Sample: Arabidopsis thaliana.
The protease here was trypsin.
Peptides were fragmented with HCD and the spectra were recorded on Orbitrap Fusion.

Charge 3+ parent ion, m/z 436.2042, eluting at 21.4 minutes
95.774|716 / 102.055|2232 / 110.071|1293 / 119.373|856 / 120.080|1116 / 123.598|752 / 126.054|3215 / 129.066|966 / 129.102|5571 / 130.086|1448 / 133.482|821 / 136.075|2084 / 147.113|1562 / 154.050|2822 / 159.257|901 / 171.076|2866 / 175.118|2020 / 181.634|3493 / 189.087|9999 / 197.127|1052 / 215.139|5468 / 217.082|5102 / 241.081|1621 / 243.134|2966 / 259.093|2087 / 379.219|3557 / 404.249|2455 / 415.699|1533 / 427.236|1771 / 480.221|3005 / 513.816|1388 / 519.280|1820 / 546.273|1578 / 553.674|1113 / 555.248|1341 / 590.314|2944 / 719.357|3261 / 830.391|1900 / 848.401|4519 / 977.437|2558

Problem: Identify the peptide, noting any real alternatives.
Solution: SELEEEADKEK
Estimated confidence: 99%

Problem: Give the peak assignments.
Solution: 102.055: E immonium, 129.102: y(1)-H2O, 130.086: y(1)-NH3, 147.113: y(1), 189.087: a(2), 215.139: int EL-CO, 217.082: b(2), 241.081: int EE-H2O, 243.134: int EL, 259.093: int EE, 404.249: y(3), 415.699: y(7)-H2O^2, 480.221: y(8)-H2O^2, 519.280: y(4), 590.314: y(5), 719.357: y(6), 830.391: y(7)-H2O, 848.401: y(7), 977.437: y(8)

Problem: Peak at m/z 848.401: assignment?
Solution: m/z 848.401 is labelled y(7), which refers to the last 7 residues (EEADKEK), charge 1+.